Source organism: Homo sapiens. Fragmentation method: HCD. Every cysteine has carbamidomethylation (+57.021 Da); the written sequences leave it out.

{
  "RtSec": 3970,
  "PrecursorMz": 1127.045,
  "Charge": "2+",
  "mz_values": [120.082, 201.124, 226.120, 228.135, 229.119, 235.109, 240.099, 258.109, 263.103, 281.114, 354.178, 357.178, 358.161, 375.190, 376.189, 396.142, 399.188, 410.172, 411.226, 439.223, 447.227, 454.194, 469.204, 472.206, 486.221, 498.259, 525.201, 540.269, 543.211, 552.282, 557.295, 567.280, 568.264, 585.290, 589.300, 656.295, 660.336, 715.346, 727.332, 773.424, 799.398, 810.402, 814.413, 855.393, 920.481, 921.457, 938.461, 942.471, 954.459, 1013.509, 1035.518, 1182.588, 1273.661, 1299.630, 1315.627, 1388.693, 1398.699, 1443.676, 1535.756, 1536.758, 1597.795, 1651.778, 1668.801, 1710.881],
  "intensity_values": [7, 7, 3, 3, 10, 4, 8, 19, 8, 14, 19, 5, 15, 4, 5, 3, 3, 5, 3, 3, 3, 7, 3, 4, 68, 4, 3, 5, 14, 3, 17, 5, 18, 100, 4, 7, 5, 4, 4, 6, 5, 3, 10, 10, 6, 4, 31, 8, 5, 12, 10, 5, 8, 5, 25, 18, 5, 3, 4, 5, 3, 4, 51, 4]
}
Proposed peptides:
- DIEQVPQQPTYVQALFDFD (confident)
PTMs: none
Chemical formula: C103H149N23O34
Theoretical neutral mass: 2252.0637 Da
Backbone bonds with an ion: 14 of 18
Neutral mass: 2252.075 Da
Residues whose order the peaks leave open: D1-I2, P6-Q7, T10-Y11, F18-D19
Labelled peaks: b5+ 585.290, b4+ 486.221, y14+ 1668.801, b8+ 938.461, y11+ 1315.627, PQQ internal 354.178, EQ internal 258.109, b5-NH3+ 568.264, a5+ 557.295, b3+ 358.161, y4+ 543.211, y2+ 281.114, b9+ 1035.518, b2+ 229.119, y7+ 855.393, y2-H2O+ 263.103, EQ-H2O internal 240.099, a2+ 201.124, Imm-F 120.082, y5+ 656.295, PTYVQA internal 660.336, b5-H2O+ 567.280, b12+ 1398.699, b11+ 1299.630, LFD internal 376.189, y8+ 954.459, FDF internal 410.172, EQV internal 357.178, y6+ 727.332, b15+ 1710.881, PQQPTY internal 715.346, y14-NH3+ 1651.778, PTYVQ internal 589.300, b14+ 1597.795, ALFD internal 447.227, y3+ 396.142, y4-H2O+ 525.201, y12+ 1443.676, PQQPT internal 552.282, b7+ 810.402, QV internal 228.135, PQ internal 226.120